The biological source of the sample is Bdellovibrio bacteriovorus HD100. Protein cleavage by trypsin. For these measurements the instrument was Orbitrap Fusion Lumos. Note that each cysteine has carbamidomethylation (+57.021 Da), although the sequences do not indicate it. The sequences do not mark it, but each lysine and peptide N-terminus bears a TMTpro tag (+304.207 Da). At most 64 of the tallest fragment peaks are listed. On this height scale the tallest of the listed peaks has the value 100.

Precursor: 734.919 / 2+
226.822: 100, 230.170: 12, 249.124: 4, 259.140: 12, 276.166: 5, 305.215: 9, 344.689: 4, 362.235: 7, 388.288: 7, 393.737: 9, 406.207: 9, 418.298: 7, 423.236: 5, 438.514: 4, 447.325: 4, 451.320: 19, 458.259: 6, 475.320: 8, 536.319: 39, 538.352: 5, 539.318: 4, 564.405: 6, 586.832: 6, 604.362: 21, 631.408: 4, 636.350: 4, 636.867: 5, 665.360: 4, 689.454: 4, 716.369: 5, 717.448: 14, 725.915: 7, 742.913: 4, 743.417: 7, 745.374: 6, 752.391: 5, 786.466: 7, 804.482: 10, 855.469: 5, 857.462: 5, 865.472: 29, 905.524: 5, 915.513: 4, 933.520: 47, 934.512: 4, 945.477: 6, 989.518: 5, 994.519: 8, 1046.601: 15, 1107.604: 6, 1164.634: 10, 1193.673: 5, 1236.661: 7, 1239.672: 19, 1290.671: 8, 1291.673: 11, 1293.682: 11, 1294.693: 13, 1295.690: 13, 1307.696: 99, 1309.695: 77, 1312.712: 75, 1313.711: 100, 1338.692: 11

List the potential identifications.
GLELSELFTR
Assignment confidence: 99%

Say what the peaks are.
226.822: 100 n/a, 230.170: 12 n/a, 249.124: 4 n/a, 259.140: 12 y2-NH3, 276.166: 5 y2, 305.215: 9 cleaved tag, 344.689: 4 n/a, 362.235: 7 b1, 388.288: 7 n/a, 393.737: 9 n/a, 406.207: 9 y3-NH3, 418.298: 7 n/a, 423.236: 5 y3, 438.514: 4 n/a, 447.325: 4 a2, 451.320: 19 n/a, 458.259: 6 n/a, 475.320: 8 b2, 536.319: 39 y4, 538.352: 5 n/a, 539.318: 4 n/a, 564.405: 6 n/a, 586.832: 6 n/a, 604.362: 21 b3, 631.408: 4 n/a, 636.350: 4 n/a, 636.867: 5 n/a, 665.360: 4 y5, 689.454: 4 a4, 716.369: 5 n/a, 717.448: 14 b4, 725.915: 7 p-H2O++, 742.913: 4 n/a, 743.417: 7 n/a, 745.374: 6 n/a, 752.391: 5 y6, 786.466: 7 b5-H2O, 804.482: 10 b5, 855.469: 5 n/a, 857.462: 5 n/a, 865.472: 29 y7, 905.524: 5 a6, 915.513: 4 b6-H2O, 933.520: 47 b6, 934.512: 4 n/a, 945.477: 6 n/a, 989.518: 5 n/a, 994.519: 8 y8, 1046.601: 15 b7, 1107.604: 6 y9, 1164.634: 10 n/a, 1193.673: 5 b8, 1236.661: 7 n/a, 1239.672: 19 n/a, 1290.671: 8 n/a, 1291.673: 11 n/a, 1293.682: 11 n/a, 1294.693: 13 n/a, 1295.690: 13 n/a, 1307.696: 99 n/a, 1309.695: 77 n/a, 1312.712: 75 n/a, 1313.711: 100 n/a, 1338.692: 11 n/a

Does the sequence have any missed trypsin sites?
No site was missed.

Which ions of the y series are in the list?
y2, y3, y4, y5, y6, y7, y8 and y9.

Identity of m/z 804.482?
The peak at m/z 804.482 is assigned to b5, which represents the first 5 residues (GLELS), charge 1+.

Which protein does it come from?
Uncharacterized protein (Bd2910, Q6MJ73), residues 251 to 260.